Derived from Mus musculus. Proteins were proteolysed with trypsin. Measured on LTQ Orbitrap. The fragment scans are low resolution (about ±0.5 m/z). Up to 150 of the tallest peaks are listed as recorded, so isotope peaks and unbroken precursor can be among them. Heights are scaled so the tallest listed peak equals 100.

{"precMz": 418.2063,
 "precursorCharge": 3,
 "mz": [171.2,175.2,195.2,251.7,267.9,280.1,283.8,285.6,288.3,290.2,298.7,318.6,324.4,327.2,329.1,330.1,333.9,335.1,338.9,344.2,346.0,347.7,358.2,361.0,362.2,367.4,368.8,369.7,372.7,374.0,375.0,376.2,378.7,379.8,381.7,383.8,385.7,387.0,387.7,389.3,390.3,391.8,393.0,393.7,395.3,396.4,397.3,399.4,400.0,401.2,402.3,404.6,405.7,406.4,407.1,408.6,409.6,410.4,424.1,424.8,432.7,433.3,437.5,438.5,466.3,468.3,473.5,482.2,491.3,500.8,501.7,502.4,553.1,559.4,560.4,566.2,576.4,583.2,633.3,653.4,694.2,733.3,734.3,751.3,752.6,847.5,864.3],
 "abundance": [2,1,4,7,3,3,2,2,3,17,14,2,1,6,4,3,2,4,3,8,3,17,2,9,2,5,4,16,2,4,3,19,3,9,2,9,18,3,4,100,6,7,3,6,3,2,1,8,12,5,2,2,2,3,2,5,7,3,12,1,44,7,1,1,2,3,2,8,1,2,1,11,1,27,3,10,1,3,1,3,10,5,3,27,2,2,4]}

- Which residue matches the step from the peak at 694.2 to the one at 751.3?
  Peak-to-peak difference 57.1; matches glycine (G), residue mass 57.0.

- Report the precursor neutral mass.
  Computed: 1251.597 Da. Method: (m/z − 1.00728) × 3.

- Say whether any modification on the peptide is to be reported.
  Yes, specifically phosphorylation on S1.

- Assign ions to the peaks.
  y2: 290.2
b5-H3PO4 2+: 298.7
b6-H3PO4 2+: 327.2
y6 2+: 344.2
b5 2+: 347.7
b6 2+: 376.2
b7-H3PO4 2+: 383.8
precursor-H3PO4 3+: 385.7
y3: 389.3
y3 isotope: 390.3
b7 2+: 432.7
b4-H3PO4: 468.3
b8 2+: 482.2
y4: 502.4
y5: 559.4
y5 isotope: 560.4
b4: 566.2
b6-H3PO4: 653.4
b5: 694.2
b6: 751.3

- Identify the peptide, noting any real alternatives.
  S(ph)RIEQGIVDR
Conf.: very high, 99%

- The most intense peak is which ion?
  The ion observed at m/z 389.3 is y3. It represents the last 3 residues (VDR), charge 1+.

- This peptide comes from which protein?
  Volume-regulated anion channel subunit LRRC8A (Lrrc8a, Q80WG5), residues 217 to 226.

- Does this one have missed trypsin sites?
  1; cleavage was missed after R2.

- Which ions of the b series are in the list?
  b4, b5, b6, b7 and b8.